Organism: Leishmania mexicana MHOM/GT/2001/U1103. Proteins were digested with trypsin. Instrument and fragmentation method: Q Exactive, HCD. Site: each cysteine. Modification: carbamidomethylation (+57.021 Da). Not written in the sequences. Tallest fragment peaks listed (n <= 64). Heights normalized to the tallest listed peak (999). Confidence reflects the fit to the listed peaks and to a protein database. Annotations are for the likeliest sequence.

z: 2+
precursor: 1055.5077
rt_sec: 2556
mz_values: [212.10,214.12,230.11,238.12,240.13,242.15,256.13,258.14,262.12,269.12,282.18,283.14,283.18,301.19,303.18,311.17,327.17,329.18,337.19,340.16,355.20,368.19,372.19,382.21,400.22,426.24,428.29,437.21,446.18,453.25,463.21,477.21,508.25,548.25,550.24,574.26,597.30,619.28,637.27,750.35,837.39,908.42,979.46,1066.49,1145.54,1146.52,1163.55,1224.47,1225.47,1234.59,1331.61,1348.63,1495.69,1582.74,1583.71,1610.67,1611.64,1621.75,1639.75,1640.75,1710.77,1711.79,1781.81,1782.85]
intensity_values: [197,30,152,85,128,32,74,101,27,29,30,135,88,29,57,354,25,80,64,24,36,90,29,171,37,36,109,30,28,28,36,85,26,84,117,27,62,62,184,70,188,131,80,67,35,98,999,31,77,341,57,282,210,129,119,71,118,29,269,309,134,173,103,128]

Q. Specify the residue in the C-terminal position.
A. Arginine, R.

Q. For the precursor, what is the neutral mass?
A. In daltons, 2109.001, from (m/z − 1.00728) × 2.

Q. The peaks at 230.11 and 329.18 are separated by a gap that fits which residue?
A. Here the gap is 99.07, a match for valine (V) with its residue mass of 99.07.

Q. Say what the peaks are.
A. 303.18 (y(2) +QR) | 463.21 (y(3) +C) | 550.24 (y(4) +S) | 637.27 (y(5) +S) | 750.35 (y(6) +L) | 837.39 (y(7) +S) | 908.42 (y(8) +A) | 979.46 (y(9) +A) | 1066.49 (y(10) +S) | 1163.55 (y(11) +P) | 1234.59 (y(12) +A) | 1348.63 (y(13) +N) | 1495.69 (y(14) +F) | 1582.74 (y(15) +S) | 1639.75 (y(16) +G) | 1710.77 (y(17) +A) | 1781.81 (y(18) +A) | 230.11 (b(3) +AAS) | 329.18 (b(4) +V) | 400.22 (b(5) +A) | 446.18 (y(3)-NH3) | 1145.54 (y(11)-H2O) | 1146.52 (y(11)-NH3) | 1331.61 (y(13)-NH3) | 1621.75 (y(16)-H2O) | 212.10 (b(3)-H2O) | 311.17 (b(4)-H2O) | 382.21 (b(5)-H2O) | 453.25 (b(6)-H2O) | 597.30 (b(8)-H2O) | 301.19 (a(4)) | 238.12 (int APS-H2O) | 240.13 (int ASV-H2O) | 242.15 (int VAA) | 256.13 (int APS) | 258.14 (int ASV) | 262.12 (int FN) | 283.14 (int NAP) | 327.17 (int APSA) | 1640.75 (y(16) isotope) | 1711.79 (y(17) isotope)

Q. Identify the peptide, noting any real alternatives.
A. AASVAAGSFNAPSAASLSSCQR [99%]